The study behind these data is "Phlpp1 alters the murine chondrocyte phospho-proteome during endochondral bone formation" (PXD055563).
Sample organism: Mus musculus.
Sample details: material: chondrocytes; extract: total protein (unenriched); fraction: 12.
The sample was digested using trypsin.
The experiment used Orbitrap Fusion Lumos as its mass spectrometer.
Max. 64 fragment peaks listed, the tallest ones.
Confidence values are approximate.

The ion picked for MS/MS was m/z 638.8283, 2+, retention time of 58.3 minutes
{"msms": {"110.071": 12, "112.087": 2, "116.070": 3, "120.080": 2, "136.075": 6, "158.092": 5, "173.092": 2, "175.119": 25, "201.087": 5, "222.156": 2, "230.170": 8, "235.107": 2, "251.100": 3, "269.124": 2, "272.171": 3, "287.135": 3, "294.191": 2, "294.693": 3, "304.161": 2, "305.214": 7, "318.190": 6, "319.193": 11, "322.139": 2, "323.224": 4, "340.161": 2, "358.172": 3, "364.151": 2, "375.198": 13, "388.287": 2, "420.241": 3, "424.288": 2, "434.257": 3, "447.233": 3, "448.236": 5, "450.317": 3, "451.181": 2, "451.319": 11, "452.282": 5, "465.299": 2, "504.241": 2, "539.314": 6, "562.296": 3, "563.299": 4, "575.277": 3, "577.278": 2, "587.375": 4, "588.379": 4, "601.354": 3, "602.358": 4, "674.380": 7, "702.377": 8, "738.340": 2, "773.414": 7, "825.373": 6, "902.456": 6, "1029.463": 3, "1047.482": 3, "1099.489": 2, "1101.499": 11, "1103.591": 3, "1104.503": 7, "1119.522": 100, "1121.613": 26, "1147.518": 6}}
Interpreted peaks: 112.087: immonium R-NH3; 120.080: immonium F; 136.075: immonium Y; 158.092: y(1)-NH3; 175.119: y(1); 287.135: y(2)-NH3; 304.161: y(2); 305.214: cleaved tag; 322.139: int. SYA; 358.172: y(3)-NH3; 364.151: int. YAE; 375.198: y(3); 424.288: a(1); 451.181: int. SYAE; 452.282: b(1); 504.241: y(4); 539.314: b(2); 575.277: y(5); 674.380: a(3); 702.377: b(3); 738.340: y(6); 773.414: b(4); 825.373: y(7); 902.456: b(5)
Putative peptide: [TMTpro]-FSYAEAER [confident, 99%]
Elemental formula: C51[13C]7H86N12[15N]2O18
Precursor error: +0.0 ppm
Intensity explained: 31%
Bond coverage: 7 of 7
Observed mass: 1275.642 Da